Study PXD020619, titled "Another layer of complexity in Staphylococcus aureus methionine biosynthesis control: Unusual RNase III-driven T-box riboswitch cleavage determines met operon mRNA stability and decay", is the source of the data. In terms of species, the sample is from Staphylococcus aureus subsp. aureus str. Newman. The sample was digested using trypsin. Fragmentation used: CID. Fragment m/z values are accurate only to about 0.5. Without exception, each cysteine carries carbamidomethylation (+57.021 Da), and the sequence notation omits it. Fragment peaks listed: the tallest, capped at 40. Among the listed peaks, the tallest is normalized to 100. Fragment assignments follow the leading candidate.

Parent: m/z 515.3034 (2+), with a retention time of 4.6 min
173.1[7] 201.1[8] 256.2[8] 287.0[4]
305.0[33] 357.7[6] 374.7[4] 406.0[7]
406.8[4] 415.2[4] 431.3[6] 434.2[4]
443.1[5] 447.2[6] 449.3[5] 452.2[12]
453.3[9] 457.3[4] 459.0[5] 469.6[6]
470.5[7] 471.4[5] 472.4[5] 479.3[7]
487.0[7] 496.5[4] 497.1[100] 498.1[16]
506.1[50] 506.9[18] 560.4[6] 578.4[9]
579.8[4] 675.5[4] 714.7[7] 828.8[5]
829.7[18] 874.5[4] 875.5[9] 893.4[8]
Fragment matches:
449.3 y4
578.4 y5 +E
829.7 y7 +DK(+8)
415.2 y7^2
201.1 b2 +SI
452.2 b4 +DK(+8)
875.5 b8
431.3 y4-H2O
560.4 y5-H2O
434.2 b4-H2O
173.1 a2
506.1 precursor-H2O^2
Best hit: SIDK(+8)ETGK(+8)K(+8)
How sure: confident, 99%
PTMs: a heavy SILAC label on K4, a heavy SILAC label on K8 and a heavy SILAC label on K9; Chemical formula: C24[13C]18H76N6[15N]6O16; Bond coverage: 4 of 8; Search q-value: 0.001; Protein's organism: Staphylococcus aureus; Precursor neutral mass: 1028.592 Da; Order taken from the database: S1-I2, D3-K4, T6-K8